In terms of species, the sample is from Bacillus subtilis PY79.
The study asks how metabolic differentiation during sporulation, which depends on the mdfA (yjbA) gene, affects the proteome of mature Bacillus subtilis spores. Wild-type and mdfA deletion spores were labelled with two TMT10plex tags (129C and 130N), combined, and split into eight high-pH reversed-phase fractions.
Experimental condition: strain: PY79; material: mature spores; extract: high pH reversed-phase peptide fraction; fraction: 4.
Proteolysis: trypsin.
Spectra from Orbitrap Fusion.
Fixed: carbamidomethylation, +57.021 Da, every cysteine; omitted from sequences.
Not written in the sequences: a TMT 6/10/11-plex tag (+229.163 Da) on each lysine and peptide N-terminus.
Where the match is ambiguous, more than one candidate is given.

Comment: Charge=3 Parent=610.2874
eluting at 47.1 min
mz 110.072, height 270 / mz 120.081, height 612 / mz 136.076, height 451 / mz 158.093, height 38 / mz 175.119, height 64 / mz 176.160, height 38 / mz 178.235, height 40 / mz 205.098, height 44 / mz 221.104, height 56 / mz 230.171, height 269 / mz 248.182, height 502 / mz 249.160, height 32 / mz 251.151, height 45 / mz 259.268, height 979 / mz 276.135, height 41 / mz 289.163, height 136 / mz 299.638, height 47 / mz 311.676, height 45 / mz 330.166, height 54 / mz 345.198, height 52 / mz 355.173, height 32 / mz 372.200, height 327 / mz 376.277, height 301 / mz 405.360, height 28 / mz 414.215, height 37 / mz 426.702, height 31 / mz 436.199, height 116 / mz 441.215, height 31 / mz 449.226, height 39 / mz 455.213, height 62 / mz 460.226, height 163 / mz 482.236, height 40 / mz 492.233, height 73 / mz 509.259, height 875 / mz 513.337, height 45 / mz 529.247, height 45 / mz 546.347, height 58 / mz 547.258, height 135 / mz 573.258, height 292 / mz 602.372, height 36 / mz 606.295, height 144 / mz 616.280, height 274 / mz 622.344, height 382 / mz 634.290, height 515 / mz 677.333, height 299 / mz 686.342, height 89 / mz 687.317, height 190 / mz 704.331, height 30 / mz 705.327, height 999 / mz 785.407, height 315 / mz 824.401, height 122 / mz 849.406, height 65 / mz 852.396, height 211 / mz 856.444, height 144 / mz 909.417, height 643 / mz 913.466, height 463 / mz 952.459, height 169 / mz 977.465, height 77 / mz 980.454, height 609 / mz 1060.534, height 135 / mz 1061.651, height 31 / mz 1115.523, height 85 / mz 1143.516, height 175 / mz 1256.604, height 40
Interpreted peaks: y1 (175.119), y3 (289.163), y4 (436.199), y5 (573.258), y6 (686.342), y7 (849.406), y9 (977.465), b1 (345.198), b2 (460.226), b3 (547.258), b4 (634.290), b5 (705.327), b6 (852.396), b7 (909.417), b8 (980.454), b9 (1143.516), b10 (1256.604), y1-NH3 (158.093), y4-CH4SO (372.200), y5-CH4SO (509.259), y6-CH4SO (622.344), y7-CH4SO (785.407), y8-CH4SO (856.444), y9-CH4SO (913.466), y10-CH4SO (1060.534), b3-H2O (529.247), b4-H2O (616.280), b5-H2O (687.317), a4 (606.295), a5 (677.333), a6 (824.401), a8 (952.459), a9 (1115.523), FG internal (205.098), LH internal (251.151), AFG internal (276.135), YLH internal (414.215), immonium H (110.072), immonium F (120.081), immonium Y (136.076), tag ion (230.171)
Candidates:
  DDSSAFGAYLHM[Oxidation]GGR (secure, 99%)
Modifications: oxidation on M12
Elemental formula: C75[13C]4H118N21[15N]O26S
Matched intensity: 79%
Backbone bonds with an ion: 13 of 14
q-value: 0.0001
Species: Bacillus subtilis
Neutral mass: 1827.840 Da
Stretches of unproven order: none